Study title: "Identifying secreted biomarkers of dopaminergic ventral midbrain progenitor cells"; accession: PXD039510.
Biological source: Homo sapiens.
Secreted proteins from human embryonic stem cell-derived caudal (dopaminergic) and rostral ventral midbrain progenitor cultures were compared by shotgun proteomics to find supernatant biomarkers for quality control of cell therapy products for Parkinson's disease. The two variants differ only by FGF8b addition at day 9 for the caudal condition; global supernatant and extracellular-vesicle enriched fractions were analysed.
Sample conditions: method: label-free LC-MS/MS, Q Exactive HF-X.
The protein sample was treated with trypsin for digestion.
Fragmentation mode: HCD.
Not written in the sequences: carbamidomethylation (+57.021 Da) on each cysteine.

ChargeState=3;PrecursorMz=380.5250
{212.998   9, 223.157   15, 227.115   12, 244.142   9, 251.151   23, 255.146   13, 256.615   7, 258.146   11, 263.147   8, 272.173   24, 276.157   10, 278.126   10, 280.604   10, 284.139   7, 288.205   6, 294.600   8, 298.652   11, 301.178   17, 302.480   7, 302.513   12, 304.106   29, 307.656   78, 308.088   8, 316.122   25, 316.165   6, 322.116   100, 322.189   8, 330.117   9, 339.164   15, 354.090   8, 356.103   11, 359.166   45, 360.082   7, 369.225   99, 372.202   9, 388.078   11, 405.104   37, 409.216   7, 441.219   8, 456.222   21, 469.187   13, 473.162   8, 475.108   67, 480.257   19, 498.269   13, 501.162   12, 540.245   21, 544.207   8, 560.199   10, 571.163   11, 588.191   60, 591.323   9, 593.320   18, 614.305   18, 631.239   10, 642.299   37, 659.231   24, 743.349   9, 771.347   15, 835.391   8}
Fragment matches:
272.173,y2
369.225,y3
498.269,y4
244.142,b2
359.166,b3
456.222,b4
642.299,b5
771.347,b6
255.146,y2-NH3
480.257,y4-H2O
227.115,b2-NH3
614.305,a5
743.349,a6
Interpretation: SRDPWEPPR
Estimated probability: 99%
Alternative assignments: none in contention
Calculated monoisotopic mass: 1138.5520 Da
Error: +1.1 ppm
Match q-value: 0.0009
Source protein: Nestin (NES, P48681)
Species: Homo sapiens
Neutral mass: 1138.553 Da
Residues whose order the peaks leave open: S1-R2, P8-R9